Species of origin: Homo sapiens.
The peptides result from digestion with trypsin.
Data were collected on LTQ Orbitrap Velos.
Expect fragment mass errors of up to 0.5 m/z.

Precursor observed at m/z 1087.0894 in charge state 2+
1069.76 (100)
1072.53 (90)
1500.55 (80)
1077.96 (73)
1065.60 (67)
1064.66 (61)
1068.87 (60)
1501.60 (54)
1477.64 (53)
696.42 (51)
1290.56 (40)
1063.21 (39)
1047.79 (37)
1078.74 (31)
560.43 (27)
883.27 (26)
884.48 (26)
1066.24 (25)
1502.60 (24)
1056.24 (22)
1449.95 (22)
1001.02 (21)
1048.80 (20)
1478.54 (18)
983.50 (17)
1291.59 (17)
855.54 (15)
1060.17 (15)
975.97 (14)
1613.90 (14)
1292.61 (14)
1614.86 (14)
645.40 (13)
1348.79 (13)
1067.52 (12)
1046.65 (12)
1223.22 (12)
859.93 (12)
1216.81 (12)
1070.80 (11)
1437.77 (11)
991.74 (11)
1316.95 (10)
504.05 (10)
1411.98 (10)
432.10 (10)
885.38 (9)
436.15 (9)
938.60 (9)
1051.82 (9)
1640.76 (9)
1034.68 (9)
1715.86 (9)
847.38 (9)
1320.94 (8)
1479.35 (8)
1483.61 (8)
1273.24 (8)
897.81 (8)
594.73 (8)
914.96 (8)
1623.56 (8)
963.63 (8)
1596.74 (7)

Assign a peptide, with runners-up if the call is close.
  ATSSGRLPLPSPALEYTLGSR [confident, 99%]

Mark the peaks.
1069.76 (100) none
1072.53 (90) none
1500.55 (80) y14
1077.96 (73) precursor-H2O^2+
1065.60 (67) none
1064.66 (61) none
1068.87 (60) none
1501.60 (54) y14 isotope
1477.64 (53) b15
696.42 (51) y6
1290.56 (40) y12
1063.21 (39) none
1047.79 (37) none
1078.74 (31) none
560.43 (27) none
883.27 (26) b9
884.48 (26) none
1066.24 (25) none
1502.60 (24) none
1056.24 (22) none
1449.95 (22) none
1001.02 (21) y19^2+
1048.80 (20) none
1478.54 (18) b15 isotope
983.50 (17) none
1291.59 (17) y12 isotope
855.54 (15) none
1060.17 (15) none
975.97 (14) none
1613.90 (14) y15
1292.61 (14) none
1614.86 (14) y15 isotope
645.40 (13) a7
1348.79 (13) b14
1067.52 (12) b11
1046.65 (12) none
1223.22 (12) none
859.93 (12) none
1216.81 (12) none
1070.80 (11) none
1437.77 (11) none
991.74 (11) none
1316.95 (10) none
504.05 (10) none
1411.98 (10) none
432.10 (10) y4
885.38 (9) none
436.15 (9) none
938.60 (9) y8
1051.82 (9) none
1640.76 (9) b16
1034.68 (9) none
1715.86 (9) none
847.38 (9) none
1320.94 (8) none
1479.35 (8) none
1483.61 (8) y14-NH3
1273.24 (8) none
897.81 (8) none
594.73 (8) none
914.96 (8) none
1623.56 (8) b16-NH3
963.63 (8) b10-NH3
1596.74 (7) y15-NH3

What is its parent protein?
Interferon regulatory factor 2-binding protein 1 (IRF2BP1, Q8IU81), residues 115 to 135.

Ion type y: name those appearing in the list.
y4, y6, y8, y12, y14, y15 and y19.

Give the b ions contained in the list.
b9, b11, b14, b15 and b16.